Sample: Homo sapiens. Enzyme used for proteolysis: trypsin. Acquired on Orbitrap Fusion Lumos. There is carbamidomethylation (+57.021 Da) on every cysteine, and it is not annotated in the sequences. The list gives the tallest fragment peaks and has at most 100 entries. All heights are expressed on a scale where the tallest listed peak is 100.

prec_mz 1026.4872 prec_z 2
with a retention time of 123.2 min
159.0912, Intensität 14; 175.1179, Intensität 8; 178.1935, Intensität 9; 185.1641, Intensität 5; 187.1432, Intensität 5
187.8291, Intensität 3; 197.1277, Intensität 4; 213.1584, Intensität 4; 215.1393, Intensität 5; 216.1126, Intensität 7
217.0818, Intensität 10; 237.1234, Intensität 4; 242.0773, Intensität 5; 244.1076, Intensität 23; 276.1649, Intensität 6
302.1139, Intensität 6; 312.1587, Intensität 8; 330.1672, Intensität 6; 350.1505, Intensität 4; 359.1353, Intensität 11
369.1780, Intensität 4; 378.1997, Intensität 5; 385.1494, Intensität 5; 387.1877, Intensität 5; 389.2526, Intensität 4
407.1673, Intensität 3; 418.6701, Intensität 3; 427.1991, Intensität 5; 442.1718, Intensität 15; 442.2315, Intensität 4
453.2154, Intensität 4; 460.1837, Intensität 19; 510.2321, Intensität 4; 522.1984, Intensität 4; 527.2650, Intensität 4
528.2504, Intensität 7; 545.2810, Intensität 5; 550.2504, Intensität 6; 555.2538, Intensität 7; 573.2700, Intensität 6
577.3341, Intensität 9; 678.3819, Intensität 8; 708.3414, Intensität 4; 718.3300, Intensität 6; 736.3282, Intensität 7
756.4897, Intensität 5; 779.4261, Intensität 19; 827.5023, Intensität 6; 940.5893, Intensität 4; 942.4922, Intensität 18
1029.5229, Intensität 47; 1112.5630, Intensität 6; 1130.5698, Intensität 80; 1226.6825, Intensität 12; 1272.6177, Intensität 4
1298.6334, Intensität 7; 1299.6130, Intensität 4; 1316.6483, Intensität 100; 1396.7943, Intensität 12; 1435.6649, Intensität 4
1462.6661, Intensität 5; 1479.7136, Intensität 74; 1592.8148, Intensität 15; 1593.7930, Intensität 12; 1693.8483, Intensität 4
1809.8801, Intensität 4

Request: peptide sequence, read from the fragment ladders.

The precursor at m/z 1026.4872, charge 2+, has a neutral mass of 2050.960 Da.

In the y series, reading runs from the C-terminus and begins at water plus a proton (19.018):
y1 175.1179: +156.1001 = R
y2 276.1649: +101.0470 = T
y3 389.2526: +113.0877 = L/I
y5 577.3341: +188.0815 = possibly G + M, or S + T (order not shown)
y6 678.3819: +101.0478 = T
y7 779.4261: +101.0442 = T
y8 942.4922: +163.0661 = Y
y9 1029.5229: +87.0307 = S
y10 1130.5698: +101.0469 = T
y11 1316.6483: +186.0785 = W
y12 1479.7136: +163.0653 = Y
y13 1592.8148: +113.1012 = L/I
y14 1693.8483: +101.0335 = T
Subtracting the last y ion from MH+: 358.12 = a stretch of undetermined residues

b-ion series, N-terminus onward, starting at 1.007 (a proton):
b2 244.1076: +243.1003 = possibly D + Q, or E + N, or G + W (order not shown)
b3 359.1353: +115.0277 = D
b4 460.1837: +101.0484 = T
b5 573.2700: +113.0863 = L/I
b6 736.3282: +163.0582 = Y

The steps fix [243.1003]DTLYWTSYTT[188.0815]LTR, where a mass stands for residues that they leave open. L is written for L/I.

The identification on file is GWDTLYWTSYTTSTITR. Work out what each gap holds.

GW weighs 243.101, for the gap of 243.1003.
ST weighs 188.080, for the gap of 188.0815.
Its calculated mass is 2050.964 Da, and the precursor gives 2050.960.

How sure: secure
Fragment annotation:
* 159.09 = imm W
* 175.12 = y(1)
* 187.14 = internal-TL-CO
* 197.13 = internal-TL-H2O
* 215.14 = internal-TL
* 216.11 = a(2)
* 217.08 = internal-DT
* 244.11 = b(2)
* 276.16 = y(2)
* 302.11 = internal-WD
* 312.16 = internal-DTL-H2O
* 330.17 = internal-DTL
* 350.15 = internal-YW
* 359.14 = b(3)
* 378.20 = internal-TLY
* 389.25 = y(3)
* 442.17 = b(4)-H2O
* 460.18 = b(4)
* 555.25 = b(5)-H2O
* 573.27 = b(5)
* 577.33 = y(5)
* 678.38 = y(6)
* 708.34 = a(6)
* 718.33 = b(6)-H2O
* 736.33 = b(6)
* 779.43 = y(7)
* 942.49 = y(8)
* 1029.52 = y(9)
* 1112.56 = y(10)-H2O
* 1130.57 = y(10)
* 1298.63 = y(11)-H2O
* 1299.61 = y(11)-NH3
* 1316.65 = y(11)
* 1462.67 = y(12)-NH3
* 1479.71 = y(12)
* 1592.81 = y(13)
* 1693.85 = y(14)